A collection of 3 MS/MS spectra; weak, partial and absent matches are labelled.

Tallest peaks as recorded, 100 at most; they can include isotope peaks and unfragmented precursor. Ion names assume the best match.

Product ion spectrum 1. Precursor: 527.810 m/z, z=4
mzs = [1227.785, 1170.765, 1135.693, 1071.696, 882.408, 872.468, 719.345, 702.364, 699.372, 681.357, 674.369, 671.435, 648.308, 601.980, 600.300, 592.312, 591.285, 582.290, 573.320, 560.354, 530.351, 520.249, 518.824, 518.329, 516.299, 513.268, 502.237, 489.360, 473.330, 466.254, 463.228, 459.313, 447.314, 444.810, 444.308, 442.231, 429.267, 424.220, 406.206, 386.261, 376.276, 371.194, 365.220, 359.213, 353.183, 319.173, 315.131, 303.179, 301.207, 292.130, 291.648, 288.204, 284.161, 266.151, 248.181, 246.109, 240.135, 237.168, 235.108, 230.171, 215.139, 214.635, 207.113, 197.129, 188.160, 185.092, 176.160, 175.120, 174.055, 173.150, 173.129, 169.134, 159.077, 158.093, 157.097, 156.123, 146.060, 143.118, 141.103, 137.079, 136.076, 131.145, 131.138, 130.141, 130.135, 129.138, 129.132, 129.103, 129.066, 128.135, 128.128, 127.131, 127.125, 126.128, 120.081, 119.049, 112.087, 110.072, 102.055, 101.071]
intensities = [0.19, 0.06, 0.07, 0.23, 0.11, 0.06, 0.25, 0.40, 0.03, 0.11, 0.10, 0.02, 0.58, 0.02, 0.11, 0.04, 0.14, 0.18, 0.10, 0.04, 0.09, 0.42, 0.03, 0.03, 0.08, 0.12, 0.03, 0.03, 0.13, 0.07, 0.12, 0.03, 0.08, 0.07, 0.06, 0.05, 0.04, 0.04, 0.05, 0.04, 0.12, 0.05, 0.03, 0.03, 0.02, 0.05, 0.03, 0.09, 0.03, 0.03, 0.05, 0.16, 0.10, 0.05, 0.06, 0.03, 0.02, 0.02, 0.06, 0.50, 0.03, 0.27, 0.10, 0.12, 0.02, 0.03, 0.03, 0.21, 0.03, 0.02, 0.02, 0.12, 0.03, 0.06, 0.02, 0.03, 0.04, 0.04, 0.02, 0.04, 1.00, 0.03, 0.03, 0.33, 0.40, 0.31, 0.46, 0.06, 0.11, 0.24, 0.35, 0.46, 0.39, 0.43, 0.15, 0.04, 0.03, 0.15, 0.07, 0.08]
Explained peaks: 230.171 intact tag | 127.131 reporter | 129.132 reporter | 126.128 reporter | 130.135 reporter | 702.364 b6 | 127.125 reporter | 128.128 reporter | 130.141 reporter | 129.138 reporter | 128.135 reporter | 1071.696 y6-CH4SO | 1227.785 y8-CH4SO | 473.330 y2 | 376.276 y1 | 573.320 b5 | 674.369 a6 | 530.351 y3 | 516.299 b4 | 1135.693 y6 | 102.055 Imm-E | 444.810 y4++ 13C | 872.468 b8 | 1170.765 y7-CH4SO | 444.308 y4++ | 429.267 b3 | 131.138 reporter | 301.207 b1 | 131.145 reporter | 237.168 y2++
Sequence: [TMT6plex]-AAGSGELGVTM[Oxidation]K[TMT6plex]GPK[TMT6plex] picked at isotope +2, 90%
Monoisotopic mass: 2105.2123 Da
Cleavages seen: 11 of 14
Protein match: Filamin-B (FLNB, O75369)
Protein's organism: Homo sapiens
Residues whose order the peaks leave open: A2-G3, L7-G8, T10-M11

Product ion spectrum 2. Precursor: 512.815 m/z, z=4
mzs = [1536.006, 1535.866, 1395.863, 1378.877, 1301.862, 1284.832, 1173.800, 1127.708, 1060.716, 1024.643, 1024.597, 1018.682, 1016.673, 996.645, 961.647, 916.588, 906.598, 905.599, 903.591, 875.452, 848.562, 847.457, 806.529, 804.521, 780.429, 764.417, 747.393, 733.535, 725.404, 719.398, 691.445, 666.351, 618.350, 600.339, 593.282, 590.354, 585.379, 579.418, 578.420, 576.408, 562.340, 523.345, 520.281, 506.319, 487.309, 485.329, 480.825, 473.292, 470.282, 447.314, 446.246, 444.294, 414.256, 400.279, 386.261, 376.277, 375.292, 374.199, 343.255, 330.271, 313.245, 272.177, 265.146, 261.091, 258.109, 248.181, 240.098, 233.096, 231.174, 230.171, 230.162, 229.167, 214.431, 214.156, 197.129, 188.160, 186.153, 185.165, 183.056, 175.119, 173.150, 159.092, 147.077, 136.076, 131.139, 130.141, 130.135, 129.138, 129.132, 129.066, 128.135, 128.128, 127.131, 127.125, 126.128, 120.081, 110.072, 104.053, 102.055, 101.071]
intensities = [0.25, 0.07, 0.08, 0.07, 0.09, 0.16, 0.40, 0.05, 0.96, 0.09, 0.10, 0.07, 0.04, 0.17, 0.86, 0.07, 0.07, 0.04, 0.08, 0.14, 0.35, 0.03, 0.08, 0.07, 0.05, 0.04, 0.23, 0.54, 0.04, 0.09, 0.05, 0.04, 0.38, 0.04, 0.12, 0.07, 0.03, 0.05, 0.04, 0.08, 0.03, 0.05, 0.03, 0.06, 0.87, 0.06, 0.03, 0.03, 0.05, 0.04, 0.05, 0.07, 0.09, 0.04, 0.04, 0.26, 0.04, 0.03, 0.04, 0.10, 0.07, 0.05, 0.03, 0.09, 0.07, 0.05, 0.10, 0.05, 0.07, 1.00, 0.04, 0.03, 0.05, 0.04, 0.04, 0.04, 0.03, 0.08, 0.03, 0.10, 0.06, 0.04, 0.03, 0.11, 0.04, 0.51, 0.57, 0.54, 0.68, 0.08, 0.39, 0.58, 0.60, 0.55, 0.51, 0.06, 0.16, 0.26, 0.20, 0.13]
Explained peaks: 230.171 intact tag | 1060.716 y5 | 487.309 b2 | 961.647 y4 | 129.132 reporter | 127.131 reporter | 128.128 reporter | 130.135 reporter | 127.125 reporter | 129.138 reporter | 733.535 y2 | 130.141 reporter | 126.128 reporter | 1173.800 y6 | 128.135 reporter | 618.350 b3 | 848.562 y3 | 376.277 y1 | 104.053 Imm-M | 747.393 b4 | 102.055 Imm-E | 1284.832 y7-NH3 | 875.452 b5 | 101.071 Imm-Q | 240.098 int(EQ-H2O) | 330.271 a1 | 261.091 int(EM) | 719.398 a4 | 1301.862 y7 | 590.354 a3 | 231.174 intact tag 13C | 258.109 int(EQ) | 233.096 int(EM-CO) | 470.282 b2-NH3 | 600.339 b3-H2O | 131.139 reporter | 374.199 b4++ | 847.457 a5 | 473.292 int(DK[TMT6plex])
Sequence: [TMT6plex]-KEMEQLVLDK[TMT6plex]K[TMT6plex], 55% / K[TMT6plex]EMEQLVLDK[TMT6plex]K[TMT6plex], 45%
The site of the modification is ambiguous.
Protein match: Synapse-associated protein 1 (SYAP1, Q96A49)
Protein's organism: Homo sapiens

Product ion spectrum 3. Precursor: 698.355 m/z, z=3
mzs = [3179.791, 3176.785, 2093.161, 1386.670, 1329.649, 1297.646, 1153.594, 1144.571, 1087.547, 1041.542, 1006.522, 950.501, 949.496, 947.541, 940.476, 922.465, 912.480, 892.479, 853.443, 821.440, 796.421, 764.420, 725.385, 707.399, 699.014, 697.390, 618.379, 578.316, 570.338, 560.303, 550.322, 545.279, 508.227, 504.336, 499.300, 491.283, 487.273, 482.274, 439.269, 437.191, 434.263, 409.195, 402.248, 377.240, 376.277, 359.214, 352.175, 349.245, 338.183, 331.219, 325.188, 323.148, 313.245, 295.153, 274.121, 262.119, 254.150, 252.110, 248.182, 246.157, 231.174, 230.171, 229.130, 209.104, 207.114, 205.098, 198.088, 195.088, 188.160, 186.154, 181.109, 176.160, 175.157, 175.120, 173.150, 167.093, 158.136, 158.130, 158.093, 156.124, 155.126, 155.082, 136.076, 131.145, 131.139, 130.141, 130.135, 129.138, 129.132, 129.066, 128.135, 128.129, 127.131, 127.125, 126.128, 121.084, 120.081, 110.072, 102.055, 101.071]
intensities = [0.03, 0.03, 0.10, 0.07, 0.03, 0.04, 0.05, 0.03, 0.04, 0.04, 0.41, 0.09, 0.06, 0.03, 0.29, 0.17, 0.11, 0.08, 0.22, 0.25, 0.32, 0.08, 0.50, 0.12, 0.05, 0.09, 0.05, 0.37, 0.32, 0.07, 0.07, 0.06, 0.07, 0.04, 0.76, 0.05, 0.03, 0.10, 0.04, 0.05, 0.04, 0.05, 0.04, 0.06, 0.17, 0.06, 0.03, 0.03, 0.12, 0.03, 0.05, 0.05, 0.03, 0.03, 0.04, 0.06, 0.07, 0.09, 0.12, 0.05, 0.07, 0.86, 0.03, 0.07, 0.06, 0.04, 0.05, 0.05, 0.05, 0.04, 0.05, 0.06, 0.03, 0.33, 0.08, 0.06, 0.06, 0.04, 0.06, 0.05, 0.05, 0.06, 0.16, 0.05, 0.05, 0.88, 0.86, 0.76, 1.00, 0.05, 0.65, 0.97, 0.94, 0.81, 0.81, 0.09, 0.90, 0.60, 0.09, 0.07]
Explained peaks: 129.132 reporter | 128.129 reporter | 127.131 reporter | 120.081 Imm-F | 130.141 reporter | 230.171 intact tag | 130.135 reporter | 127.125 reporter | 126.128 reporter | 129.138 reporter | 499.300 y5 | 128.135 reporter | 110.072 Imm-H | 725.385 b5 | 1006.522 y12 | 578.316 b4 | 175.120 y1 | 570.338 y6 | 796.421 b6 | 940.476 b8 | 821.440 y9 | 853.443 b7 | 922.465 b8-H2O | 707.399 y7 | 912.480 a8 | 482.274 y5-NH3 | 697.390 a5 | 121.084 Imm-F 13C | 252.110 int(GGH) | 892.479 y10 | 764.420 y8 | 101.071 int(AG-CO) | 231.174 intact tag 13C | 254.150 int(PGV) | 209.104 int(HA) | 560.303 b4-H2O | 550.322 a4 | 1386.670 b14 | 949.496 y11 | 377.240 b1 | 167.093 int(GH-CO) | 158.093 y1-NH3 | 155.082 int(PG) | 262.119 int(FGG) | 131.139 reporter | 181.109 int(HA-CO) | 246.157 y2 | 195.088 int(GH) | 129.066 int(AG) | 131.145 reporter | 325.188 int(APGV) | 323.148 int(AGGH) | 1153.594 y13 | 491.283 b3 | 1087.547 b9 | 434.263 b2 | 205.098 int(FG) | 1297.646 y15 | 402.248 y4 | 229.130 y2-NH3 | 1329.649 b13 | 1144.571 b10 | 349.245 a1
Sequence: [TMT6plex]-FGGSFAGSFGGAGGHAPGVAR, 99%
Monoisotopic mass: 2092.0442 Da
Cleavages seen: 19 of 20
Protein match: Heterogeneous nuclear ribonucleoprotein M (HNRNPM, P52272)
Protein's organism: Homo sapiens
Residues whose order the peaks leave open: G18-V19

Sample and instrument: The sample is from Homo sapiens. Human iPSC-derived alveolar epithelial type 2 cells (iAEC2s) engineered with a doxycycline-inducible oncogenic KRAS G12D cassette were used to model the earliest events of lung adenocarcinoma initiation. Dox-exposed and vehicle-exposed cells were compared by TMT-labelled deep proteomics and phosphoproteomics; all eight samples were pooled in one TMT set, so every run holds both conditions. Protease: trypsin. Acquisition instrument: Q Exactive HF-X. Note that fragments of known charge are reported as if singly charged.